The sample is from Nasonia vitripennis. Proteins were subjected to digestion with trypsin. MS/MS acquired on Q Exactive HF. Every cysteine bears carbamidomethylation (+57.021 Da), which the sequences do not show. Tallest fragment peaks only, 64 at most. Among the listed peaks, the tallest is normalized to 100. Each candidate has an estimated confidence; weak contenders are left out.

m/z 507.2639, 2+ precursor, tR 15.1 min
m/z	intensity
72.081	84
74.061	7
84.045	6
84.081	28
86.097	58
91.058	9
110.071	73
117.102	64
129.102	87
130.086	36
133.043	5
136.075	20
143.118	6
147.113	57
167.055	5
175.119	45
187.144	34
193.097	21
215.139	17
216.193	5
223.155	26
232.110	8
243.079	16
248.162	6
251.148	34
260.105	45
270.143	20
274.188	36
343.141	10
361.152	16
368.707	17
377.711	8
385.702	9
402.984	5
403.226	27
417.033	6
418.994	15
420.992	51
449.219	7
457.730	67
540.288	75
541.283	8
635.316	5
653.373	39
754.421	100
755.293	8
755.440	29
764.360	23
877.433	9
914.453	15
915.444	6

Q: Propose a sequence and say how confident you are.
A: VCTIHEVR, very high

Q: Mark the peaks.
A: 72.081 (V immonium), 74.061 (T immonium), 84.045 (E-H2O immonium), 86.097 (L/I immonium), 110.071 (H immonium), 133.043 (C(cam) immonium), 175.119 (y1), 187.144 (int(TI-CO)), 215.139 (int(TI)), 223.155 (int(IH-CO)), 232.110 (a2), 251.148 (int(IH)), 260.105 (b2), 274.188 (y2), 343.141 (b3-H2O), 361.152 (b3), 368.707 (y6-H2O(2+)), 377.711 (y6(2+)), 403.226 (y3), 449.219 (y7-NH3(2+)), 457.730 (y7(2+)), 540.288 (y4), 653.373 (y5), 754.421 (y6), 914.453 (y7)

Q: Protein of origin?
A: MD-2-related lipid-recognition domain-containing protein (A0A7M7TA07), residues 38 to 45.

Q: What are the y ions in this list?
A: y1, y2, y3, y4, y5, y6 and y7.

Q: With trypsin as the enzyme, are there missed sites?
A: None were missed.

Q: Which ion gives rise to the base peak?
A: Ion y6 is the peak at m/z 754.421: the last 6 residues (TIHEVR), charge 1+.